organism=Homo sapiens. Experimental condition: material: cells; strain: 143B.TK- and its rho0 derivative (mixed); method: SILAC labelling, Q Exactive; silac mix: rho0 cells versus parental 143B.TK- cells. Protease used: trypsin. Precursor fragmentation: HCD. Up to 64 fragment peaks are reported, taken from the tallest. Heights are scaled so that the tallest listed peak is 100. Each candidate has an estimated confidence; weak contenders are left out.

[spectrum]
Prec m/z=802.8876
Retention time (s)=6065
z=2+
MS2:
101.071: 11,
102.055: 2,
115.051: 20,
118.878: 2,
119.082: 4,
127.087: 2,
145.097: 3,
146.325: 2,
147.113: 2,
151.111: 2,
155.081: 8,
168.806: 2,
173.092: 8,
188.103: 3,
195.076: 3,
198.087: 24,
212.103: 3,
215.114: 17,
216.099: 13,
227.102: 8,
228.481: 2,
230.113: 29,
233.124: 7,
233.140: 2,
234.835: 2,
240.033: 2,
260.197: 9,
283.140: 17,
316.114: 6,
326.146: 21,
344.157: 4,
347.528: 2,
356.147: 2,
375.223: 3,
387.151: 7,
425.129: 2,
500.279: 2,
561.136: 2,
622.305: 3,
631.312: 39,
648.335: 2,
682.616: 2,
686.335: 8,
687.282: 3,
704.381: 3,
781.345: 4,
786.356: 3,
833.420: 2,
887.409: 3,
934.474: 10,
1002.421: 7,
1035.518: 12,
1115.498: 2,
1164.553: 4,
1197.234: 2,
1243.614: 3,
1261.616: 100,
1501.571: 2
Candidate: (carb)-ATQPETTEEVTDLK (confident, 99%)
Modifications: carbamylation on the N-terminus | Chemical formula: C66H109N17O29 | Error: +1.8 ppm | Explained intensity: 71% | Cleavages seen: 11 of 13 | Source protein: Shootin-1 (SHTN1, A0MZ66) | Protein positions: 393-406 | Species: Homo sapiens | Measured neutral mass: 1603.761 Da | Order not fixed by the main ion series: E9-T11
Peak annotations: 101.07 = imm(Q), 102.06 = imm(E), 115.05 = b1, 147.11 = y1, 188.10 = a2, 198.09 = b2-H2O, 212.10 = internal-TQ-H2O, 216.10 = b2, 227.10 = internal-PE, 230.11 = internal-TQ, 260.20 = y2, 326.15 = b3-H2O, 344.16 = b3, 375.22 = y3, 622.31 = y11-H2O 2+, 631.31 = y11 2+, 686.34 = y12-H2O 2+, 687.28 = internal-PETTEE, 704.38 = y6, 833.42 = y7, 934.47 = y8, 1035.52 = y9, 1164.55 = y10, 1243.61 = y11-H2O, 1261.62 = y11